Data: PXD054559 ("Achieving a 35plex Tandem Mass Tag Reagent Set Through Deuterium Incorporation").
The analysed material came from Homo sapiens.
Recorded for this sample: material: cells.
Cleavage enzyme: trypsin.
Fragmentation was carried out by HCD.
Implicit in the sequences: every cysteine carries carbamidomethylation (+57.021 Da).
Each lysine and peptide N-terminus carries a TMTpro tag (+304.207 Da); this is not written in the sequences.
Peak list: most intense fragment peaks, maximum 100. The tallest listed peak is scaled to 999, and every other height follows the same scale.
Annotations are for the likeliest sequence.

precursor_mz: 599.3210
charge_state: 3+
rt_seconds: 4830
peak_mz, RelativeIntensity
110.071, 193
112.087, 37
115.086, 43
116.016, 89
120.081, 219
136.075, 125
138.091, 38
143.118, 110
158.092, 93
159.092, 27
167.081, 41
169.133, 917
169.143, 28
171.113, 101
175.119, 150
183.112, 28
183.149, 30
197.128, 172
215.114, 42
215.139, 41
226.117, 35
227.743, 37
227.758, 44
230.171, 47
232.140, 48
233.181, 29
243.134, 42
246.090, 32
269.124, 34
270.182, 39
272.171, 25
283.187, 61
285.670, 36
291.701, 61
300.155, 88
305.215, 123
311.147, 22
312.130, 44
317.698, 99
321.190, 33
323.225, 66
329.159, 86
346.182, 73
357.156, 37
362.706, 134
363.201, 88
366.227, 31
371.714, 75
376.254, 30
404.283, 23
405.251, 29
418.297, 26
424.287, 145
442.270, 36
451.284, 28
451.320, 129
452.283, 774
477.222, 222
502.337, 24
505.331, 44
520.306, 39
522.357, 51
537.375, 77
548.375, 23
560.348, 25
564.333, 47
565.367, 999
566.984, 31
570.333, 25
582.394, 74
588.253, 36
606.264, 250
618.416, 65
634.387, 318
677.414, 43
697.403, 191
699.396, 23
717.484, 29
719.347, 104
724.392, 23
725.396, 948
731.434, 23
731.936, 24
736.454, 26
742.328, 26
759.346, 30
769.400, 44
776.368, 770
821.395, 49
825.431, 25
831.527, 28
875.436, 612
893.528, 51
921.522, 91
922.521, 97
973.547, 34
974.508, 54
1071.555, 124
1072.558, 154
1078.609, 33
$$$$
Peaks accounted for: 565.37 b2, 725.40 b3, 169.13 internal-PV-CO, 452.28 b1, 776.37 y7, 875.44 y8, 606.26 y5, 477.22 y4, 120.08 F immonium, 697.40 a3, 197.13 internal-PV, 1072.56 y10 M+1, 175.12 y1, 424.29 a1, 1071.56 y10, 305.22 whole tag, 143.12 internal-GL-CO, 719.35 y6, 171.11 internal-GL, 922.52 b5 M+1, 158.09 y1-NH3, 921.52 b5, 300.16 internal-GLE, 329.16 y3-NH3, 537.38 a2, 346.18 y3, 974.51 y9, 232.14 y2, 215.11 y2-NH3, 243.13 internal-LE, 215.14 internal-LE-CO, 270.18 internal-VGL, 357.16 internal-CPV, 112.09 R-NH3 immonium, 588.25 y5-H2O, 246.09 internal-MN, 759.35 y7-NH3
Sequences that fit:
1. FICPVVGLEMNGR | secure
Theoretical neutral mass: 1794.9445 Da
Cleavages seen: 12 of 12
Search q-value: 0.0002
Protein: Replication termination factor 2 (RTF2, Q9BY42)
Position in protein: 119-131
Precursor neutral mass: 1794.941 Da
Residues the ladder does not order: none